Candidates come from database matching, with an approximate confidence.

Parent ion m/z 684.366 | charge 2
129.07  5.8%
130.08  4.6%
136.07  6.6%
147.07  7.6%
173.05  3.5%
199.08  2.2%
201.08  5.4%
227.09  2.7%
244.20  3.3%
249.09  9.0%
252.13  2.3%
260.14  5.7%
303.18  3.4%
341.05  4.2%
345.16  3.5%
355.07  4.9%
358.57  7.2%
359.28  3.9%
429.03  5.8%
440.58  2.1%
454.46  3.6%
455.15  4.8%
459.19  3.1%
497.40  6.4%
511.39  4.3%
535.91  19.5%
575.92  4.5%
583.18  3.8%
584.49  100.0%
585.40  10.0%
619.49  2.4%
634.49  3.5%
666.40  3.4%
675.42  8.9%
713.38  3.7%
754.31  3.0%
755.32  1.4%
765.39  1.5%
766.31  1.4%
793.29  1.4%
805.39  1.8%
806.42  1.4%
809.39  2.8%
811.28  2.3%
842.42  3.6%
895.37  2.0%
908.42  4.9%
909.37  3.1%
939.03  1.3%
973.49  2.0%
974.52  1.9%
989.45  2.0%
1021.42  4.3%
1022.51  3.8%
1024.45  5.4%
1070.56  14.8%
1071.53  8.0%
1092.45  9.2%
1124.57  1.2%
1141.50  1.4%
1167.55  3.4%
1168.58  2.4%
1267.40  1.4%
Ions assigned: y_1 147.07, y_2 260.14, y_3 359.28, y_6 713.38, y_7 842.42, y_9 1070.56, y_9^2 535.91, y_10 1167.55, y_10^2 584.49, b_2 201.08, y_1-18 129.07, b_7-18 765.39, a_2 173.05, prec-18^2 675.42, y_9 13C 1071.53, y_10 13C 1168.58
Assignment: EAPPMEKPEVIK - 0.99
Mods: none
Molecular formula: C61H102N14O19S
Bonds covered: 7 of 11
Neutral mass: 1366.717 Da
Residues the ladder does not order: E1-A2, P4-M5, K7-E9

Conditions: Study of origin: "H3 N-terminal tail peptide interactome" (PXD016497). In terms of species, the sample is from Xenopus laevis. Sample details: material: egg extract; extract: biotinylated H3.3 N-terminal tail peptide pull-down, streptavidin beads. The proteins underwent trypsin digestion. Setup: Orbitrap Fusion, HCD. Expect fragment mass errors of up to 0.5 m/z.